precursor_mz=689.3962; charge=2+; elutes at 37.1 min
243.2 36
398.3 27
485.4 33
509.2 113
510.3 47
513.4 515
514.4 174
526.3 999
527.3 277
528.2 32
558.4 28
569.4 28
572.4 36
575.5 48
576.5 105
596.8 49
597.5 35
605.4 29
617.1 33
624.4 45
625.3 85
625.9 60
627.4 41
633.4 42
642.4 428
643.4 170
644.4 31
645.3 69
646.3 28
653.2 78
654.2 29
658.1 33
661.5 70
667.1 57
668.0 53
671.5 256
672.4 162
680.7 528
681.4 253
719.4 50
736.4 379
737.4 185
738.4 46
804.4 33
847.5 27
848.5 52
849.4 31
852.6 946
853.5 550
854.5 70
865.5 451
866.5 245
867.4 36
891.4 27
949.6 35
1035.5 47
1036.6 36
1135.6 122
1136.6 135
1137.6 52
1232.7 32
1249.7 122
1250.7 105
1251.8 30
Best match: unassigned
Neutral mass: 1376.778 Da

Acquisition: Recorded for this sample: run type: standard; material: synthetic tryptic peptide pool. For these measurements the instrument was Orbitrap Fusion ETD and fragmentation was done by CID. Fragment masses are of low resolution, good to about 0.5 m/z. Sample: chemically synthesised peptides.